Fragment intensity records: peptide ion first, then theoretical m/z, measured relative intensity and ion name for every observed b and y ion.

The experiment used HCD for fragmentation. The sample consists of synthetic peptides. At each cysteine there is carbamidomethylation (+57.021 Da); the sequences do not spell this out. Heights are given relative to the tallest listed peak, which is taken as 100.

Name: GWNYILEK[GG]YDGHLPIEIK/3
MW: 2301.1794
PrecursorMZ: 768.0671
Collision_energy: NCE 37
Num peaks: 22
147.113 30 y1
244.108 90 b2
260.197 37 y2
358.151 37 b3
389.239 17 y3
502.324 5 y4
521.214 13 b4
592.819 2 y10++
599.376 100 y5
634.298 3 b5
712.460 17 y6
713.888 9 y11++
778.409 7 y12++
834.951 11 y13++
849.519 5 y7
891.493 6 y14++
906.541 16 y8
1021.568 15 y9
1184.631 21 y10
1426.769 5 y11
1555.812 4 y12
1668.896 4 y13

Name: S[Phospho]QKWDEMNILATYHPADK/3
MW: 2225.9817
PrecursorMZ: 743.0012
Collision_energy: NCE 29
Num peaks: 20
147.113 8 y1
262.140 5 y2
416.203 5 y7++
430.230 40 y4
451.722 11 y8++
508.264 6 y9++
550.199 8 b8++
564.806 3 y10++
567.289 14 y5
606.741 4 b9++
730.352 18 y6
809.383 5 y14++
831.400 44 y7
854.308 10 b6
902.437 100 y8
985.349 11 b7
1015.521 60 y9
1099.391 35 b8
1128.605 8 y10
1212.475 6 b9

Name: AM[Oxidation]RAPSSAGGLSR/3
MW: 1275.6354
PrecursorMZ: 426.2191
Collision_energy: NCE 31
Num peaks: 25
175.119 7 y1
188.094 3 b3++
188.121 1 y3++
223.613 8 b4++
262.151 12 y2
272.139 8 b5++
280.661 2 y6++
315.655 5 b6++
359.171 6 b7++
375.181 6 b3
375.235 7 y3
394.690 2 b8++
416.220 1 y9++
432.257 21 y4
446.218 16 b4
489.278 100 y5
529.789 6 y11++
560.315 28 y6
603.306 4 y12++
630.303 7 b6
647.347 18 y7
717.335 13 b7
734.379 7 y8
788.372 2 b8
902.415 1 b10

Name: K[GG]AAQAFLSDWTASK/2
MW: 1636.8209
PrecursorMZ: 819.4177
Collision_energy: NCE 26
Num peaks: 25
147.113 15 y1
234.145 19 y2
305.182 19 y3
314.182 53 b2
385.219 53 b3
406.230 17 y4
513.278 35 b4
584.315 46 b5
592.309 27 y5
707.336 13 y6
731.383 23 b6
794.368 58 y7
844.468 29 b7
907.452 52 y8
931.500 9 b8
1046.526 13 b9
1054.520 73 y9
1125.557 87 y10
1232.606 9 b10
1253.616 46 y11
1324.653 100 y12
1333.654 8 b11
1395.690 17 y13
1404.691 11 b12
1491.723 6 b13

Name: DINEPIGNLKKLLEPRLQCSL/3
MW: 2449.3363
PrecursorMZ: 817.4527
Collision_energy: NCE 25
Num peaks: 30
132.102 2 y1
219.134 4 y2
229.118 16 b2
343.161 24 b3
379.165 3 y3
472.204 17 b4
569.257 1 b5
668.385 7 b12++
678.887 3 y11++
682.341 1 b6
724.927 6 b13++
742.935 2 y12++
789.448 10 b14++
799.477 1 y13++
856.498 1 y14++
873.461 20 y7
885.009 9 y15++
916.025 1 b16++
941.551 4 y16++
966.489 1 b9
972.568 1 b17++
990.077 100 y17++
1002.504 10 y8
1036.597 3 b18++
1054.598 11 y18++
1111.620 31 y19++
1115.588 6 y9
1116.612 5 b19++
1160.128 1 b20++
1228.672 2 y10

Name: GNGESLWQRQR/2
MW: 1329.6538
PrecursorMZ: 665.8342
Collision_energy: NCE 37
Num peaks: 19
172.072 58 b2
175.119 100 y1
229.093 45 b3
303.178 38 y2
358.136 5 b4
387.212 14 y5++
443.754 14 y6++
445.168 5 b5
487.270 85 y7++
551.791 9 y8++
580.302 26 y9++
587.337 12 y4
637.323 14 y10++
744.331 5 b7
773.417 11 y5
886.501 5 y6
973.533 5 y7
1028.491 11 b9
1156.549 14 b10